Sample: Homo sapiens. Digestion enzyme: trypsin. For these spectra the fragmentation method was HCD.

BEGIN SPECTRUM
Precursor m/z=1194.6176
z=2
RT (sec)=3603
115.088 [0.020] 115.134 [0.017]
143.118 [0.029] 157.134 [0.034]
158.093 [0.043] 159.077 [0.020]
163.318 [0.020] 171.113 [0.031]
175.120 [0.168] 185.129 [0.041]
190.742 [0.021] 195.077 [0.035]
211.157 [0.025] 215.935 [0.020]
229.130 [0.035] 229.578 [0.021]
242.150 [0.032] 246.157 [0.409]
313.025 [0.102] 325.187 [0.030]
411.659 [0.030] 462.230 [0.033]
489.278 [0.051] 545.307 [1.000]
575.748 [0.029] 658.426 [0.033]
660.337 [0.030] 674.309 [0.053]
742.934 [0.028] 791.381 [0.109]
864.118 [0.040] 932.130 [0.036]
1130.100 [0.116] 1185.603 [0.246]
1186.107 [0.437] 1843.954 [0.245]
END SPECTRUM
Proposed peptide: ETGASVRVVNQLLTEMDGLEAR
ID confidence: good
Calculated monoisotopic mass: 2387.2115 Da
Precursor mass error: +3.8 ppm
Organism: Homo sapiens
Observed mass: 2387.221 Da
Residues whose order the peaks leave open: T2-E15, G18-E20
Peaks accounted for:
mz,ion
545.307,y5+
1186.107,precursor-NH3++
246.157,y2+
1185.603,precursor-H2O++
1843.954,b17+
175.120,y1+
1130.100,y21++
791.381,y7+
158.093,y1-NH3+
229.130,y2-NH3+
242.150,internal QL
171.113,internal GL
660.337,y6+
143.118,internal GL-CO
159.077,internal TG